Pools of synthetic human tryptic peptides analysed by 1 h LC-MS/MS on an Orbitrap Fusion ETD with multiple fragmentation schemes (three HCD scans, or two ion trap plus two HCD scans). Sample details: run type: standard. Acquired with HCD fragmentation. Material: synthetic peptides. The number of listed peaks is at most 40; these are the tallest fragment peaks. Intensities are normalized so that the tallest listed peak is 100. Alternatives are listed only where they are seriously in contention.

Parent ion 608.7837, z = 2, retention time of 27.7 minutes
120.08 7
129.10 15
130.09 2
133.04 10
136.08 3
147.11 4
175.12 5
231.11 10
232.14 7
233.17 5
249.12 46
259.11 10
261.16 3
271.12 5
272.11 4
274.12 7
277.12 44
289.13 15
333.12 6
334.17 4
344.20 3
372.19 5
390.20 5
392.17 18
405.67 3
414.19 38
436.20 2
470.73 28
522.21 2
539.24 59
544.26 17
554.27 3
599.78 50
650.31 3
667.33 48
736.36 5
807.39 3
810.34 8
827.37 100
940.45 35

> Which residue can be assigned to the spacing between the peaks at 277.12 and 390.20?
Delta = 113.08; match: leucine or isoleucine (L/I) (residue mass 113.08).

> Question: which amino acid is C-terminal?
Arginine [R].

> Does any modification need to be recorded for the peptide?
Yes: carbamidomethylation on C4 and carbamidomethylation on C7.

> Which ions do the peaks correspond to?
827.37: y6
539.24: y4
599.78: precursor-H2O++
667.33: y5
249.12: a2
277.12: b2
414.19: y6++
940.45: y7
470.73: y7++
392.17: y3
544.26: y8++
289.13: int. C[Carbamidomethyl]K
259.11: b2-H2O
133.04: C(cam) immonium
810.34: y6-NH3
274.12: int. IC[Carbamidomethyl]
232.14: y2
120.08: F immonium
175.12: y1
372.19: b3-H2O
390.20: b3
233.17: int. FI-CO
334.17: y5++
405.67: y6-NH3++
261.16: int. FI
807.39: b6-H2O
650.31: y5-NH3
522.21: y4-NH3
436.20: int. C[Carbamidomethyl]KF

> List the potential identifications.
EFIC[Carbamidomethyl]KFC[Carbamidomethyl]GR
Confidence: very high
Next best: n/a

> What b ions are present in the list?
b2 and b3.

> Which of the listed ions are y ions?
y1, y2, y3, y4, y5, y6, y7 and y8.

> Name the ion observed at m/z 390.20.
You are looking at b3 at m/z 390.20, which corresponds to the first 3 residues (EFI), charge 1+.

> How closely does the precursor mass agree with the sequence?
Referenced to the computed m/z of 608.7837, the error is 0.0 ppm.